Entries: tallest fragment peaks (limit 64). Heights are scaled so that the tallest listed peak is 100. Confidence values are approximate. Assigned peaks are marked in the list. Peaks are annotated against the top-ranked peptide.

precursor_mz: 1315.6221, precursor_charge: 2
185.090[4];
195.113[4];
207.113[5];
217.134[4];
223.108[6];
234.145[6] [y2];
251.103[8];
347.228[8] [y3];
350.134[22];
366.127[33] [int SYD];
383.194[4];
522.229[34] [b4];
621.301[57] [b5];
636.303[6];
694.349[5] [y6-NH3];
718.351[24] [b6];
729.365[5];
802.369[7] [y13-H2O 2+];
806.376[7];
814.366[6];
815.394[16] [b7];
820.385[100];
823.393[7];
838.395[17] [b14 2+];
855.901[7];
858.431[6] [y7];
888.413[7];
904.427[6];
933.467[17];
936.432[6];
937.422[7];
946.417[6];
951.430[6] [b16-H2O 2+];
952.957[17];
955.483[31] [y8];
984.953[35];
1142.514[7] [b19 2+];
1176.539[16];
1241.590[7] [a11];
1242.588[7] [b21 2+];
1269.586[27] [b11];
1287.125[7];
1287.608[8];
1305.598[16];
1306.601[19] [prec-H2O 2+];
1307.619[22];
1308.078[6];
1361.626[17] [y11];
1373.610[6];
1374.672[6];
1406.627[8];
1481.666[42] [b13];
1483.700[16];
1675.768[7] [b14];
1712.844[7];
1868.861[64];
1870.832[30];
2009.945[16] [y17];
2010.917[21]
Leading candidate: RSYDVPPPPMEPDH(cam)PFYSNISK (likely)

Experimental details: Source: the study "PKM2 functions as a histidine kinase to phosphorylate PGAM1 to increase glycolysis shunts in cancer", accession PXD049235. Sampled organism(s): Homo sapiens. Conditions of this sample: strain: A549; material: cells; extract: PGAM1 immunoprecipitate, in-gel digest. Digestion was done with trypsin. Which instrument and fragmentation? Q Exactive HF and HCD.